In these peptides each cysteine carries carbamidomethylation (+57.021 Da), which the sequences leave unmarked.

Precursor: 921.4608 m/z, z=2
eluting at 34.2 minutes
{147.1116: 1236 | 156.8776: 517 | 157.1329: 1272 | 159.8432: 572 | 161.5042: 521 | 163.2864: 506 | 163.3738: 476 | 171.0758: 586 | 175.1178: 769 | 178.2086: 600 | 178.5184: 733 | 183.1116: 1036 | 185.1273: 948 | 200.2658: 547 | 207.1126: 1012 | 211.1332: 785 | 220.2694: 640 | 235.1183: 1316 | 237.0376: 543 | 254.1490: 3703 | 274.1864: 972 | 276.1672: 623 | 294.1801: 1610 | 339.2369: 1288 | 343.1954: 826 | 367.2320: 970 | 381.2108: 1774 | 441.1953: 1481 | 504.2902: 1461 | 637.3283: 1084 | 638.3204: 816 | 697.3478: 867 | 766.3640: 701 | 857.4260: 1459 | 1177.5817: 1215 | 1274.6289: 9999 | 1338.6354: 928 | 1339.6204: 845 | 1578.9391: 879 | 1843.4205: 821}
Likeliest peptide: (+26)-VGAIHPGM(ox)VATEFSEVR
How sure: 0.75
Other contenders: (+26)-VGAIHP(ox)GMVATEFSEVR 0.15
Protein: Short-chain dehydrogenase/reductase SDR (Fjoh_0713, A5FM21); Location: 176-192; Species: Flavobacterium johnsoniae; Observed mass: 1840.907 Da
Peak assignments (top candidate): 175.1178 -> y1; 183.1116 -> b2; 254.1490 -> b3; 274.1864 -> y2; 339.2369 -> a4; 367.2320 -> b4; 504.2902 -> b5; 637.3283 -> y5; 766.3640 -> y6; 1177.5817 -> y11-CH4SO; 1274.6289 -> y12-CH4SO; 1338.6354 -> y12

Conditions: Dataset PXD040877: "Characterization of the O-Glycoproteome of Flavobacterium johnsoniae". This sample is of Flavobacterium johnsoniae UW101 origin. Experimental condition: strain: UW101; material: soluble fraction; extract: SDS-PAGE gel bands, trypsin digest. Protease: trypsin. Instrument = Orbitrap Fusion Lumos.